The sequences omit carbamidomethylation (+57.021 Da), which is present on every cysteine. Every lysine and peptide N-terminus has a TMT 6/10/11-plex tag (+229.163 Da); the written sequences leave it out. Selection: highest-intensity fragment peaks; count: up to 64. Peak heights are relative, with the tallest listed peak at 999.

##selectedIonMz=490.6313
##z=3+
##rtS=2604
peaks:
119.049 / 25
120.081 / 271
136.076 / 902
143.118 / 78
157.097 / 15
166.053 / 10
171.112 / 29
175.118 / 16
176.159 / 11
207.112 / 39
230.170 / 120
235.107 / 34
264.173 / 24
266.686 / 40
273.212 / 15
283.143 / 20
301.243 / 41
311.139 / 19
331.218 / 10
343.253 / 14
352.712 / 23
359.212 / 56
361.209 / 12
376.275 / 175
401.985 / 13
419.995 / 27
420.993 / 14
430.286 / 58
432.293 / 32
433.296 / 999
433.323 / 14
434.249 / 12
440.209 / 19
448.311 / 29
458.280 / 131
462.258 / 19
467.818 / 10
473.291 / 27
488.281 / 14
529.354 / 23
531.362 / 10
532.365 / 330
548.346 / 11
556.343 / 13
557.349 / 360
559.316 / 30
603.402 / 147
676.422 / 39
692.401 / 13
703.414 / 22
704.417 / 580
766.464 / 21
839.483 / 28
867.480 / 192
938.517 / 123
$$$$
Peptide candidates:
* EVVFYAVGK: 99%
Chemical formula: C65[13C]8H114N12[15N]2O17 | Calculated mass: 1468.8695 Da | Bonds covered: 8 of 8 | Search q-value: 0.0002 | Source protein: ATP synthase gamma chain (atpG, A0A6P1ZK43) | Precursor neutral mass: 1468.872 Da
Fragment assignments: y2 at 433.296, imm(Y) at 136.076, b4 at 704.417, b3 at 557.349, y3 at 532.365, imm(F) at 120.081, b5 at 867.480, y1 at 376.275, y4 at 603.402, b2 at 458.280, b6 at 938.517, cleaved tag at 230.170, internal-AV-CO at 143.118, a2 at 430.286, b1 at 359.212, y3++ at 266.686, a4 at 676.422, internal-YA-CO at 207.112, internal-YA at 235.107, internal-AV at 171.112, a5 at 839.483, a3 at 529.354, y5 at 766.464, internal-FY-CO at 283.143, internal-FY at 311.139, internal-VG at 157.097, y8++ at 556.343, a1 at 331.218

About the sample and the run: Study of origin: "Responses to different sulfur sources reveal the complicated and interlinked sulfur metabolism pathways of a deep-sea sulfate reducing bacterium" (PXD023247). The biological material was derived from Oceanidesulfovibrio marinus. Sample conditions: run type: fraction series; strain: CS1; material: cells. Protease for the digest: trypsin. The mass spectrometer used was Q Exactive Plus, with HCD as the fragmentation method.